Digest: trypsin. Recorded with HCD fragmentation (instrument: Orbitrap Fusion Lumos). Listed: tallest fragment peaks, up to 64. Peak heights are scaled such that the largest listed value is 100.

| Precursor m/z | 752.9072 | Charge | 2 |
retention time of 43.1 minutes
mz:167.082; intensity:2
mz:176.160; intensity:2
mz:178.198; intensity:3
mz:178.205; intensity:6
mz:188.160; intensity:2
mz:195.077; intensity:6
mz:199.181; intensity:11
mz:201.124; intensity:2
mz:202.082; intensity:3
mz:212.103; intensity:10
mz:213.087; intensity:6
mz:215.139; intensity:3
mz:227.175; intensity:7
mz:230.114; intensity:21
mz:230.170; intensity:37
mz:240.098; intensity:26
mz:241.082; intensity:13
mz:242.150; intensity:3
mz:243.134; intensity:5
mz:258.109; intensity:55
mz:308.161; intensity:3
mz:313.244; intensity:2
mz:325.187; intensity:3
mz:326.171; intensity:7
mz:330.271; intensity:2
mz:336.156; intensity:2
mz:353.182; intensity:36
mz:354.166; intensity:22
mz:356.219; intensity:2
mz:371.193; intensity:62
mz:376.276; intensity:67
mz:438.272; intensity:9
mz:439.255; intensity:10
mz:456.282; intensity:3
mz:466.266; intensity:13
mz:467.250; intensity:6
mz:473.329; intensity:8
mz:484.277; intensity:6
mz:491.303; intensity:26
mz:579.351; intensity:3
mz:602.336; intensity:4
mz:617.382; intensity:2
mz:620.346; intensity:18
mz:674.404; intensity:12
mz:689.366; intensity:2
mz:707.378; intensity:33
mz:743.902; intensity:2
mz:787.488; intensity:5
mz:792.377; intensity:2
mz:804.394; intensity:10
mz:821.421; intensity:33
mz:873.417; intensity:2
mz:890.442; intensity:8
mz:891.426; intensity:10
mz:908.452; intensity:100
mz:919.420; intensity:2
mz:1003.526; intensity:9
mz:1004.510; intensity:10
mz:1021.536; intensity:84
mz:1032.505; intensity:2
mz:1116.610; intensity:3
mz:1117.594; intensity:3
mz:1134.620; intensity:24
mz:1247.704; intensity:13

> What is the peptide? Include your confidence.
QELILSNSEDK[TMT6plex] (0.99)

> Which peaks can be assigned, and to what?
* 908.452 = y6
* 1021.536 = y7
* 376.276 = y1
* 371.193 = b3
* 258.109 = b2
* 230.170 = intact tag
* 353.182 = b3-H2O
* 821.421 = y5
* 707.378 = y4
* 240.098 = b2-H2O
* 491.303 = y2
* 1134.620 = y8
* 354.166 = b3-NH3
* 230.114 = a2
* 620.346 = y3
* 1247.704 = y9
* 466.266 = b4-H2O
* 241.082 = b2-NH3
* 199.181 = int LI-CO
* 891.426 = y6-NH3
* 804.394 = y5-NH3
* 1004.510 = y7-NH3
* 1003.526 = y7-H2O
* 890.442 = y6-H2O
* 227.175 = int LI
* 484.277 = b4
* 467.250 = b4-NH3
* 243.134 = int EL
* 602.336 = y3-H2O
* 1116.610 = y8-H2O
* 202.082 = int SN
* 215.139 = int EL-CO
* 1117.594 = y8-NH3
* 579.351 = b5-H2O
* 456.282 = a4
* 356.219 = int ELI
* 689.366 = y4-H2O
* 743.902 = parent-H2O 2+
* 201.124 = int LS

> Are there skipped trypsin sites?
No missed sites.

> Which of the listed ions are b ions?
b2, b3 and b4.

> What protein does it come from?
Coatomer subunit alpha (Copa, Q8CIE6), residues 261 to 271.

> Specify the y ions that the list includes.
y1, y2, y3, y4, y5, y6, y7, y8 and y9.